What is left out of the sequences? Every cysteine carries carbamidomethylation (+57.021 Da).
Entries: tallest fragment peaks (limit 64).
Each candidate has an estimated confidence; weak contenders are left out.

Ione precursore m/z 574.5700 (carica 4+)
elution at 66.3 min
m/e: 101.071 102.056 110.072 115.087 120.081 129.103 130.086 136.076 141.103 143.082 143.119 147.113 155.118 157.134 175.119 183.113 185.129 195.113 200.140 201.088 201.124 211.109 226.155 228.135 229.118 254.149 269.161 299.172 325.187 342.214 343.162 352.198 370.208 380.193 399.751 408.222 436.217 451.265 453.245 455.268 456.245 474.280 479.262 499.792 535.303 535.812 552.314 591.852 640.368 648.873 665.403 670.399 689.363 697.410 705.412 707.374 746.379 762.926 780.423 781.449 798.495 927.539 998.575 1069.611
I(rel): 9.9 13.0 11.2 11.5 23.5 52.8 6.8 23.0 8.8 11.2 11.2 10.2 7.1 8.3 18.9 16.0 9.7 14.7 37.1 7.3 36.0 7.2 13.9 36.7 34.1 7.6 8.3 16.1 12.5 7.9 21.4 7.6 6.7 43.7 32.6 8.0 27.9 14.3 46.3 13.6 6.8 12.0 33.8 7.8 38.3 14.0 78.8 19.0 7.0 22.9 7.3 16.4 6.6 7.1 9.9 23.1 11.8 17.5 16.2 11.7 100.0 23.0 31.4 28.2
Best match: (+42.01)-M(+15.99)IAGQVLDINLAAEPKVNRGK
Match confidence: 0.99
Modifications: acetylation on the N-terminus and oxidation on M1
Formula: C99H171N29O31S
Calculated mass: 2294.2417 Da
Bond coverage: 10 of 20
Taxon: Homo sapiens
Order not shown by the fragments: M1-L7, P15-V17, N18-G20
Interpreted peaks: [(147.113, "y1"), (474.280, "y4"), (798.495, "y7"), (399.751, "y7++"), (927.539, "y8"), (998.575, "y9"), (499.792, "y9++"), (1069.611, "y10"), (535.303, "y10++"), (591.852, "y11++"), (648.873, "y12++"), (705.412, "y13++"), (762.926, "y14++"), (129.103, "y1-H2O"), (130.086, "y1-NH3"), (455.268, "y8-H2O++"), (640.368, "y12-NH3++"), (299.172, "internal NLA"), (342.214, "internal KVN"), (343.162, "internal DIN"), (370.208, "internal IAGQ"), (456.245, "internal QVLD"), (101.071, "imm. Q"), (102.056, "imm. E")]

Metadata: The sample originates from Homo sapiens. Recorded for this sample: material: peripheral blood mononuclear cells; treatment: inflammatory stimulation; extract: nuclear proteins; method: Q Exactive LC-MS/MS. Digestion: trypsin. Ion dissociation was performed by HCD.